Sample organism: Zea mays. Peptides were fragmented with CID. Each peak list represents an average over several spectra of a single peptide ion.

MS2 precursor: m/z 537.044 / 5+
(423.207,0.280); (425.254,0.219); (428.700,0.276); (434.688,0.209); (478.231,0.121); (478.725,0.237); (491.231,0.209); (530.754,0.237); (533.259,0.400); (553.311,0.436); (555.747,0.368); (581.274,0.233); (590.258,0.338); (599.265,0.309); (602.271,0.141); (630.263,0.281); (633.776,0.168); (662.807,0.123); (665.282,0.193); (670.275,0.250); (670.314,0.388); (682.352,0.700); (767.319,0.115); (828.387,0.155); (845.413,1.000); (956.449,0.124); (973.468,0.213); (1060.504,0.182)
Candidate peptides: {"PHNSGHHTIESC(cam)YTSQYEQHIR": 0.99}
Mods: carbamidomethylation on C12
Formula: C113H165N37O38S
Calculated mass: 2680.1837 Da
Matched intensity: 82%
Bonds covered: 14 of 21
Assigned peaks:
- 423.207: y6^2
- 425.254: y3
- 434.688: b8^2
- 478.231: y7-18^2
- 478.725: y7-17^2
- 491.231: b9^2
- 530.754: y8^2
- 553.311: y4
- 555.747: b10^2
- 581.274: y9^2
- 590.258: b11-18^2
- 599.265: b11^2
- 602.271: a6
- 630.263: b6
- 662.807: y10^2
- 670.275: b12-18^2
- 682.352: y5
- 767.319: b7
- 828.387: y6-17
- 845.413: y6
- 956.449: y7-17
- 973.468: y7
- 1060.504: y8